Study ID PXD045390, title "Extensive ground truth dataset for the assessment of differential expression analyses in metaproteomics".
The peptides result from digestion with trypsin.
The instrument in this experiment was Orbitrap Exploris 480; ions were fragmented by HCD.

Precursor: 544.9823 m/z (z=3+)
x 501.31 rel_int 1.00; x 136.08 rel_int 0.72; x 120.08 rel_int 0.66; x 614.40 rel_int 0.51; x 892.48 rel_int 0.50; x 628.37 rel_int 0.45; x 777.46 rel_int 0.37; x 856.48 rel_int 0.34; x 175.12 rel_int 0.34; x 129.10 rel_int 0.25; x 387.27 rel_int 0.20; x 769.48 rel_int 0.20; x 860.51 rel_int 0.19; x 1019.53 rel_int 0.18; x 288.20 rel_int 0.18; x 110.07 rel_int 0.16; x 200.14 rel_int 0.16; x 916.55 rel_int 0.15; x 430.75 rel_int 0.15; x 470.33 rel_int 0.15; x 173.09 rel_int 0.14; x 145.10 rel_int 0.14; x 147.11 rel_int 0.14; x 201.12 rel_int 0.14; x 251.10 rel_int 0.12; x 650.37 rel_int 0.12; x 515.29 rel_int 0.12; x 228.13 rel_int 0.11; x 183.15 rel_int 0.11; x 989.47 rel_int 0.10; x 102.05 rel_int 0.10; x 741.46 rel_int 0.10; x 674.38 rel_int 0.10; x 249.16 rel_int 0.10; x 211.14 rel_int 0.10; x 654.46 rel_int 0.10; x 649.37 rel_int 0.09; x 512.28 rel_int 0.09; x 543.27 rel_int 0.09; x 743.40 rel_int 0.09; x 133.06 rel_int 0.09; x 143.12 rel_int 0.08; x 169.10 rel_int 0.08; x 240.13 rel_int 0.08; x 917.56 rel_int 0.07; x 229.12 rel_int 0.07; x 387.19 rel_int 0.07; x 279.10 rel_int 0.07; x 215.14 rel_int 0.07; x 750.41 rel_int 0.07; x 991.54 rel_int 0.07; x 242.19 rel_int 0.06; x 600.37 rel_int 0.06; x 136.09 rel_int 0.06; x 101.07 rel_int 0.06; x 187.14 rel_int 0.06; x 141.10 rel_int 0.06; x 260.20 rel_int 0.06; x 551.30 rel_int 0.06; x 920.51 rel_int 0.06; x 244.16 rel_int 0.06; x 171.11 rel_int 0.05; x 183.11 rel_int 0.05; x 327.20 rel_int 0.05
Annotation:
* 175.12 = y1+
* 288.20 = y2+
* 387.27 = y3+
* 501.31 = y4+
* 614.40 = y5+
* 777.46 = y6+
* 892.48 = y7+
* 242.19 = b2+
* 515.29 = b5+
* 628.37 = b6+
* 856.48 = b8+
* 1019.53 = b9+
* 600.37 = a6+
* 143.12 = internal-GL-CO
* 171.11 = internal-GL
* 200.14 = internal-LN-CO
* 201.12 = internal-ID-CO
* 228.13 = internal-LN
* 229.12 = internal-ID
* 251.10 = internal-DY-CO
* 279.10 = internal-DY
* 327.20 = internal-LNV
* 387.19 = internal-ESGL
* 102.05 = imm(E)
* 136.08 = imm(Y)
Top hit: LKESGLIDYLNVIR (99%)
PTMs: none
Molecular formula: C74H125N19O22
Calculated monoisotopic mass: 1631.9247 Da
Mass error: +0.3 ppm
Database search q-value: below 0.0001
Neutral mass: 1631.925 Da
Residues whose order the peaks leave open: L1-K2, E3-G5
Looks chimeric with: ATFDALPILK/2 at m/z 544.82, with y1+ 147.11, b2+ 173.09, y2+ 260.20, y4+ 470.33, y6+ 654.46, y7+ 769.48, y8+ 916.55